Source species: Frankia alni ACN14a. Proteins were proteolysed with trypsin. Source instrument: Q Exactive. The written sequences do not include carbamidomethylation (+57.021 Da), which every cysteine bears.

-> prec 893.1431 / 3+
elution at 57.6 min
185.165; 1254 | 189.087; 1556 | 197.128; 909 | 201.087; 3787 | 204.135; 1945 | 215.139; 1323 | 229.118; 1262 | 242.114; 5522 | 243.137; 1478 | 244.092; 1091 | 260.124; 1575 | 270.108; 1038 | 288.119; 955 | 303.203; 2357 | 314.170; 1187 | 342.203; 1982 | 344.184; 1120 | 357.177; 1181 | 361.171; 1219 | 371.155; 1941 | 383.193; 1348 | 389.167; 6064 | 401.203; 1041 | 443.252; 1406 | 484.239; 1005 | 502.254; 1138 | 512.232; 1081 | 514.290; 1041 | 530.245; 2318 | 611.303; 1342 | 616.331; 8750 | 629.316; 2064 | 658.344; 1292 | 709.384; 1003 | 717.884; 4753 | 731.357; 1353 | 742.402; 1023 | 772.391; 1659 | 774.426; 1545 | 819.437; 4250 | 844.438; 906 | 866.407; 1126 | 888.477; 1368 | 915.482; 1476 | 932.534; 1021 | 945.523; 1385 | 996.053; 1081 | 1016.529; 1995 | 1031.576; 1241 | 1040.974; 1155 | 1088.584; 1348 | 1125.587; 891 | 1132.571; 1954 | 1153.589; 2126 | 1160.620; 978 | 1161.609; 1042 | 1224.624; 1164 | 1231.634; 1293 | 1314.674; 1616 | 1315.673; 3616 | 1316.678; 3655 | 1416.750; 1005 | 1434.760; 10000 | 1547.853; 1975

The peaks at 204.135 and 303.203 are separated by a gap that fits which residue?
Between the peaks lies a gap of 99.068, matching valine (V), for which the residue mass is 99.068.

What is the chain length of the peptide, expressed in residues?
It contains 26 residues.

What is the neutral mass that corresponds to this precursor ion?
2676.407 Da, found by subtracting 1.00728 from the m/z and multiplying the difference by 3.

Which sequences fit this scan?
STAEIDATLEVIPLAHTALDPTDVGK
Posterior probability: 90%
Lower-ranked matches: none found

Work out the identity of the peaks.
[(204.135, "y2"), (303.203, "y3"), (616.331, "y6"), (731.357, "y7"), (844.438, "y8"), (915.482, "y9"), (1016.529, "y10"), (1153.589, "y11"), (1224.624, "y12"), (1434.760, "y14"), (717.884, "y14(2+)"), (1547.853, "y15"), (774.426, "y15(2+)"), (888.477, "y17(2+)"), (1088.584, "y21(2+)"), (189.087, "b2"), (260.124, "b3"), (389.167, "b4"), (502.254, "b5"), (401.203, "y4-17"), (357.177, "y7-18(2+)"), (1416.750, "y14-18"), (242.114, "b3-18"), (371.155, "b4-18"), (484.239, "b5-18"), (361.171, "a4"), (197.128, "int(TL-18)"), (201.087, "int(AE)"), (215.139, "int(TL)"), (229.118, "int(ID)"), (270.108, "int(DAT-18)"), (288.119, "int(DAT)"), (314.170, "int(AEI)"), (342.203, "int(LEV)"), (344.184, "int(TLE)"), (443.252, "int(TLEV)")]

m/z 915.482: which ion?
Ion y9 is the peak at m/z 915.482: the last 9 residues (ALDPTDVGK), charge 1+.

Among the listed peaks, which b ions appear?
b2, b3, b4 and b5.